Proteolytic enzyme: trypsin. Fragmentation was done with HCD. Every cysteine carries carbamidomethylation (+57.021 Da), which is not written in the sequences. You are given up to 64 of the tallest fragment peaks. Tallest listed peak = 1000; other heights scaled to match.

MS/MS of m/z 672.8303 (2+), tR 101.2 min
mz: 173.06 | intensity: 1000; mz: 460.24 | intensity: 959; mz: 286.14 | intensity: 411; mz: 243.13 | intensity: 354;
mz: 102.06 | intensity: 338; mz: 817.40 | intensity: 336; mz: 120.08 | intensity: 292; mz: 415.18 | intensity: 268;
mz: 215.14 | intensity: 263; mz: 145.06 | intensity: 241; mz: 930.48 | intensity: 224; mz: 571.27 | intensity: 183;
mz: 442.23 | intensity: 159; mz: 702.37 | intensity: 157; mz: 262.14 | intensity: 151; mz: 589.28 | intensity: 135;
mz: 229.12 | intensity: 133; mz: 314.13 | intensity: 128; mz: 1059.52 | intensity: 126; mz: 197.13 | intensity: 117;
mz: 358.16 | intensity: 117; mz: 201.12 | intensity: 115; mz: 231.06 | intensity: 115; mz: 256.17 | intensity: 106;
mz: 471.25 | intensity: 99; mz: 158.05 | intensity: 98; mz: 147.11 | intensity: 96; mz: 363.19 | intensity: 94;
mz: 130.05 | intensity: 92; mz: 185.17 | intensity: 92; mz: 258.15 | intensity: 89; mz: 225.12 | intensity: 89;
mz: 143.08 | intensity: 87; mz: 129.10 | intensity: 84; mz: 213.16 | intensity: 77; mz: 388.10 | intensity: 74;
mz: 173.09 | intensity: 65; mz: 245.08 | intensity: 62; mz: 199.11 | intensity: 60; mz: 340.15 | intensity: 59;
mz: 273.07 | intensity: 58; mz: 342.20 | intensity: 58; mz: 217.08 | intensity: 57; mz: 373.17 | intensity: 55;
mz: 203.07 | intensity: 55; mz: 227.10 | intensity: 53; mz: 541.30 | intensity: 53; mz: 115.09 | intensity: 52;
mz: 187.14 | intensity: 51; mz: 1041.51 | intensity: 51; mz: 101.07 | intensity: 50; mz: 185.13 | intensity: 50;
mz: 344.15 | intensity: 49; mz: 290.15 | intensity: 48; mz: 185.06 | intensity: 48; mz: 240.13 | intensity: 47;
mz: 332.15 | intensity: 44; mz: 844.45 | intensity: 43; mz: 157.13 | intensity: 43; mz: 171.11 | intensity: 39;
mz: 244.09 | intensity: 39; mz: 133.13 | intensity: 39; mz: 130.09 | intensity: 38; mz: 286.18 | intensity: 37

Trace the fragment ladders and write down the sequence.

Given a precursor m/z of 672.8303 and a charge of 2+, the neutral mass equals 1343.646 Da.

y fragments, read from the C-terminus, starting with one water and one proton (19.018):
y1 147.11: +128.09 = K
y2 262.14: +115.03 = D
y3 363.19: +101.05 = T
y4 460.24: +97.05 = P
y5 589.28: +129.04 = E
y6 702.37: +113.09 = L/I
y7 817.40: +115.03 = D
y8 930.48: +113.08 = L/I
y9 1059.52: +129.04 = E
Remaining mass between the last y ion and MH+: 285.13 = a gap (could be E + R, or V + W, in either order)

b series, read from the N-terminus, beginning at a proton (1.007):
b ion 173.06: +172.05 = a gap (could be D + G, in either order)
b ion 286.14: +113.08 = L/I
b ion 415.18: +129.04 = E

The steps fix [172.05]LELDLEPTDK, where a mass stands for residues that they leave open. L is written for L/I.

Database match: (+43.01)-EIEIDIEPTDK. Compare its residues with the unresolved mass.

(+43.01)-E weighs 172.048, for the gap of 172.05.
Total: 1343.646 Da calculated, 1343.646 Da from the precursor.

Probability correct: 99%
What each peak is: 173.06 is b1; 460.24 is y4; 286.14 is b2; 243.13 is internal IE; 102.06 is immonium E; 817.40 is y7; 415.18 is b3; 215.14 is internal IE-CO; 145.06 is a1; 930.48 is y8; 571.27 is y5-H2O; 442.23 is y4-H2O; 702.37 is y6; 262.14 is y2; 589.28 is y5; 229.12 is internal ID; 314.13 is internal PTD; 1059.52 is y9; 358.16 is internal EID; 201.12 is internal ID-CO; 471.25 is internal IEID; 147.11 is y1; 363.19 is y3; 258.15 is a2; 225.12 is internal IE-H2O; 129.10 is y1-H2O; 199.11 is internal PT; 340.15 is internal EID-H2O; 342.20 is internal IDI; 217.08 is internal TD; 227.10 is internal EP; 1041.51 is y9-H2O; 171.11 is internal PT-CO; 130.09 is y1-NH3